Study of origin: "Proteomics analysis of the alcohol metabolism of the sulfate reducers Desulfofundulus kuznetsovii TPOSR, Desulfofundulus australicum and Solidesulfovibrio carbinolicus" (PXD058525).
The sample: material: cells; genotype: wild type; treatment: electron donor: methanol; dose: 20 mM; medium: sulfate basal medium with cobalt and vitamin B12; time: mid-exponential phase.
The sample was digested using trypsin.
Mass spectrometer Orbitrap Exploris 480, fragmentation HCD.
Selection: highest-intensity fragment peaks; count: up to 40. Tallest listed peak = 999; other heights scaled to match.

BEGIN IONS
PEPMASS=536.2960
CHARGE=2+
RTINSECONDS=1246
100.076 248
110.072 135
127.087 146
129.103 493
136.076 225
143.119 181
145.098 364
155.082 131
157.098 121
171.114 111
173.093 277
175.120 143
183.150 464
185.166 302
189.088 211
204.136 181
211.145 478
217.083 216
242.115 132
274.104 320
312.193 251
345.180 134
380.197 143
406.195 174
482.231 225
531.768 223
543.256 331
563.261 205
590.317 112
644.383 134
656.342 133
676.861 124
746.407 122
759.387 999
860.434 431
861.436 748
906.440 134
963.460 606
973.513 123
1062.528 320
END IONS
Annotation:
ion	m/z
y1	175.12
y6	644.38
b2	171.11
b5-NH3	482.23
a2	143.12
Shortlist:
#1 GLEQAVVAER - 65%
#2 PLTPVMEAGR with an M+1 precursor - 15%